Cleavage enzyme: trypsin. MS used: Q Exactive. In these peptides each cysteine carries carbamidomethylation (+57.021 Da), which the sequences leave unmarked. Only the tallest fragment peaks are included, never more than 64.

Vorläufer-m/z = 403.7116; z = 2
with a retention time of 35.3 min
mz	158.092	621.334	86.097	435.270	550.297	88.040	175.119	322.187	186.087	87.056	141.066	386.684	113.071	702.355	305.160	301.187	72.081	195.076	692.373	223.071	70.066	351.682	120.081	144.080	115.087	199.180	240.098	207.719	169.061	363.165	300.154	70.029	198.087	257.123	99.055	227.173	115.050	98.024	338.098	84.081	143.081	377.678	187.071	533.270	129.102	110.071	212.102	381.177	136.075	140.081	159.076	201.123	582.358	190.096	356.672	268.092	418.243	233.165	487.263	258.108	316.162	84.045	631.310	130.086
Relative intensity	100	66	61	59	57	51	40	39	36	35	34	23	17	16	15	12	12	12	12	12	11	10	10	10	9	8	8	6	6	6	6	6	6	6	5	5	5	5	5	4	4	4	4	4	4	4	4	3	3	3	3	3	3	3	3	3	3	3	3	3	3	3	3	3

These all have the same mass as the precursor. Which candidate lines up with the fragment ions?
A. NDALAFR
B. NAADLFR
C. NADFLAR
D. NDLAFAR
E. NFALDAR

Choice B (NAADLFR).

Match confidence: 99%
Peak identities:
mz,ion
175.119,y1
322.187,y2
435.270,y3
550.297,y4
621.334,y5
692.373,y6
186.087,b2
257.123,b3
305.160,y2-NH3
418.243,y3-NH3
533.270,y4-NH3
169.061,b2-NH3
240.098,b3-NH3
87.056,a1
158.092,a2
115.087,internal AA-CO
143.081,internal AA
159.076,internal AD-CO
187.071,internal AD
258.108,internal AAD
300.154,internal ADL
86.097,imm(L/I)
88.040,imm(D)
120.081,imm(F)